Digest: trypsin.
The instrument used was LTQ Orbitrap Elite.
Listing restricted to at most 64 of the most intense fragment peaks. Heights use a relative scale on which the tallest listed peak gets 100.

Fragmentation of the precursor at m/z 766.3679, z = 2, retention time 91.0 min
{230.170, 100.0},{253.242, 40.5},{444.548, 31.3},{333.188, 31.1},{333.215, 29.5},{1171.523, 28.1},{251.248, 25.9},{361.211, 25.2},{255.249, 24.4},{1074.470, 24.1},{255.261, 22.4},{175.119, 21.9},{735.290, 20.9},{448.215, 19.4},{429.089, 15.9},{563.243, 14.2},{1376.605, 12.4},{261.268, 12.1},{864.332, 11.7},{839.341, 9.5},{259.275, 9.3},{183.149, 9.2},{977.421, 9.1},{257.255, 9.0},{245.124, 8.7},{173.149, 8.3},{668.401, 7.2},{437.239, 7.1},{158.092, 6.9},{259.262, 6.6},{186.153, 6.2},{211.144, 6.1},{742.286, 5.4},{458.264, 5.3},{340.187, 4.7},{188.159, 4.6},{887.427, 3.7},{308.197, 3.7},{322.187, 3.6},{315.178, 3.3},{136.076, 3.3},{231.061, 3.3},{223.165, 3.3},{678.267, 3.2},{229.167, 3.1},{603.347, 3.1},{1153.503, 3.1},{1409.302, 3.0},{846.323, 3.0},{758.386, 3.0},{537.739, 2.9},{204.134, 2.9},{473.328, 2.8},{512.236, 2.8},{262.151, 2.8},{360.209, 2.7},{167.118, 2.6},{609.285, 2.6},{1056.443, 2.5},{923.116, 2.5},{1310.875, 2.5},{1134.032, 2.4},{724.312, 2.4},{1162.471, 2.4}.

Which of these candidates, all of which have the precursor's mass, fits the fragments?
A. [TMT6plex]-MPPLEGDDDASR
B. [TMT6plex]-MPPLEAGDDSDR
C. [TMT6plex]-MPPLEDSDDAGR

[TMT6plex]-MPPLEGDDDASR, candidate A. Matched b and y ions by option: 15 for A, 10 for B and 10 for C.

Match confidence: 99%
Explained peaks: cleaved tag at 230.170; y3 at 333.188; a1 at 333.215; y11 at 1171.523; b1 at 361.211; y10 at 1074.470; y1 at 175.119; y7 at 735.290; y4 at 448.215; y5 at 563.243; y8 at 864.332; y9 at 977.421; y2-NH3 at 245.124; b4 at 668.401; internal PPLE at 437.239; y1-NH3 at 158.092; b2 at 458.264; internal PLE at 340.187; internal PPL at 308.197; y3-H2O at 315.178; y6 at 678.267; y11-H2O at 1153.503; y8-H2O at 846.323; y10++ at 537.739; internal PLEGD at 512.236; y2 at 262.151; internal PPLEGD at 609.285